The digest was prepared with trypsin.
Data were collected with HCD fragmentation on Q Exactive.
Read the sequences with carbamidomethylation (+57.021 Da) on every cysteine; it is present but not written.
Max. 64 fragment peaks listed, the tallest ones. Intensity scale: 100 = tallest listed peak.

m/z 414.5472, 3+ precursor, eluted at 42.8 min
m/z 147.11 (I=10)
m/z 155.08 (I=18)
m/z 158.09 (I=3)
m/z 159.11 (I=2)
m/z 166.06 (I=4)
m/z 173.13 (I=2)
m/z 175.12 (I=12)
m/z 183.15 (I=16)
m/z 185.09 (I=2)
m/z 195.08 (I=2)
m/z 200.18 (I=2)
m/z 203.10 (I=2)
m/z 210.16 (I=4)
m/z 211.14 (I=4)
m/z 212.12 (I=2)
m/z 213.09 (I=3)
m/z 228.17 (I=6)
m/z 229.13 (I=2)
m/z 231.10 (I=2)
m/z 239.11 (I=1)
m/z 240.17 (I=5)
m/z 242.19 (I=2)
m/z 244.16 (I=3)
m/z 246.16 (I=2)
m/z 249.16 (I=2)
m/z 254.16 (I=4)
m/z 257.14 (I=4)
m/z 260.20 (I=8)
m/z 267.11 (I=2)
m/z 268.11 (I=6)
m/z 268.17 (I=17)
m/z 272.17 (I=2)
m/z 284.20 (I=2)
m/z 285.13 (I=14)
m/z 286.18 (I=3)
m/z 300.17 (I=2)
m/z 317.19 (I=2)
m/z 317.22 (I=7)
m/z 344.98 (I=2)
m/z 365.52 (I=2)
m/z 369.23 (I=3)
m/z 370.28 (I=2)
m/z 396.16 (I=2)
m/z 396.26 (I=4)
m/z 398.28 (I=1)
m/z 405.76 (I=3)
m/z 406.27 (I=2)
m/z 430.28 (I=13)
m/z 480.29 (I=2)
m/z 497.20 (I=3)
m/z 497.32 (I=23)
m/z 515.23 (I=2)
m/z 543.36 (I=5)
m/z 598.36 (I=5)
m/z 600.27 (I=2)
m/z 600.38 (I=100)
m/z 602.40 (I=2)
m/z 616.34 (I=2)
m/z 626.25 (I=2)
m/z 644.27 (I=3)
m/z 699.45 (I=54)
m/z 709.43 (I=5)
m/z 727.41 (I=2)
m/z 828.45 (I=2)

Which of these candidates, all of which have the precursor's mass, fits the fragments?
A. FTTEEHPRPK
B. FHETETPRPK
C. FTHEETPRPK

Select B (FHETETPRPK). The b and y ions that match come to 4 for A, 10 for B and 8 for C.

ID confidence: very high, 99%
Fragment assignments:
* 147.11 = y1
* 244.16 = y2
* 249.16 = y4^2
* 257.14 = a2
* 285.13 = b2
* 365.52 = y9^3
* 480.29 = y4-17
* 497.32 = y4
* 515.23 = b4
* 598.36 = y5
* 626.25 = b5-18
* 644.27 = b5
* 727.41 = y6
* 828.45 = y7